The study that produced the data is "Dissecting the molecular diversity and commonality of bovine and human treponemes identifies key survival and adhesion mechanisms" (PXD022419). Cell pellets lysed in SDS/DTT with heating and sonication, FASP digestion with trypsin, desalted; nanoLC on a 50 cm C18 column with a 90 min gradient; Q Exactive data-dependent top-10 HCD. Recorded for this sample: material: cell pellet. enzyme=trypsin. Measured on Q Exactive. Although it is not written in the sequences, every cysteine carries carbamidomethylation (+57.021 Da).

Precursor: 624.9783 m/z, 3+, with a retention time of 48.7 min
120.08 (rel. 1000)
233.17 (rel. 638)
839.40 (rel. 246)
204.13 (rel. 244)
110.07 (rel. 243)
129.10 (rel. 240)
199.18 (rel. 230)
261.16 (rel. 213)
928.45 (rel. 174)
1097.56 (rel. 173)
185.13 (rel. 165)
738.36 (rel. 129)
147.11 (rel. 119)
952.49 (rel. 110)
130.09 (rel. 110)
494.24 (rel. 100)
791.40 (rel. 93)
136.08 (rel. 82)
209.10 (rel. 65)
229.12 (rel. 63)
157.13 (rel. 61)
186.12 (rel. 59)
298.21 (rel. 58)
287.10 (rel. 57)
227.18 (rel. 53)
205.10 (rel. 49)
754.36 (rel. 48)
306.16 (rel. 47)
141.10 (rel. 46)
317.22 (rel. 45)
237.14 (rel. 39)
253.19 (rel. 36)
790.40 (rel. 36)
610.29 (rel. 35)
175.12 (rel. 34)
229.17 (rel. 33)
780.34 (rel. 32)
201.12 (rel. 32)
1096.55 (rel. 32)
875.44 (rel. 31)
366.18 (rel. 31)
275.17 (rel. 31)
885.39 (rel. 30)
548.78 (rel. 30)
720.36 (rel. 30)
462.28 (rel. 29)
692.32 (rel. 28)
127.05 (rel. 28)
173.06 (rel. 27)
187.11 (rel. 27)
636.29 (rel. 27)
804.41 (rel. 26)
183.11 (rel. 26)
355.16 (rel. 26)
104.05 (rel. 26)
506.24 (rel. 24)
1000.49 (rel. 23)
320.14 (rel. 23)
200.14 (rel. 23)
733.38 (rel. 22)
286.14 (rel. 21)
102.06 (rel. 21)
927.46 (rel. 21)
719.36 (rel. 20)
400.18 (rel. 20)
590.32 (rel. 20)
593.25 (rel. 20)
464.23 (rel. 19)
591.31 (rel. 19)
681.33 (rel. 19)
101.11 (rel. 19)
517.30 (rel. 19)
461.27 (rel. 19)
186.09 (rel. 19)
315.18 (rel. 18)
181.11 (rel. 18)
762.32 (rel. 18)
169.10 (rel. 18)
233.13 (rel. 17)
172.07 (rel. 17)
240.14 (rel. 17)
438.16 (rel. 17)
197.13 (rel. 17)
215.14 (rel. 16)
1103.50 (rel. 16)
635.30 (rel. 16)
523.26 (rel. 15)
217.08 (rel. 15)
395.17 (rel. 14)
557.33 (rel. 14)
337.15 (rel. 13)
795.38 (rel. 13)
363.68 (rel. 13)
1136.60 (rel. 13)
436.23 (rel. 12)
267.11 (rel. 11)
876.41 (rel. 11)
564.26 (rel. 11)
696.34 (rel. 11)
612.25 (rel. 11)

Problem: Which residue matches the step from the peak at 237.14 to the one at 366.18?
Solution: Gap of 129.04 observed, consistent with residue mass 129.04 for glutamate (E).

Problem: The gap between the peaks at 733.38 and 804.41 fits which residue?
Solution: The difference is 71.03, which corresponds to alanine (A), residue mass 71.04.

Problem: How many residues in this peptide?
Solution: Number of residues: 17.

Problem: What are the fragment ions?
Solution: {"147.11": "y1", "275.17": "y3", "517.30": "y5", "733.38": "y7", "804.41": "y8", "237.14": "b2", "366.18": "b3", "494.24": "b4", "754.36": "b6", "885.39": "b7", "129.10": "y1-H2O", "130.09": "y1-NH3", "200.14": "y2-H2O", "201.12": "y2-NH3", "101.11": "imm K", "102.06": "imm E", "104.05": "imm M", "110.07": "imm H", "136.08": "imm Y"}

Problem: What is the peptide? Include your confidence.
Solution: VHEQPYMIAATDLEGAK (confidence 98%)
Probably mixed in: IAIITGASSGFGR [z=2] - y1 175.12, b2 185.13, b3 298.21, y5 523.26, y6 610.29, y7 681.33, y8 738.36, y9 839.40, y10 952.49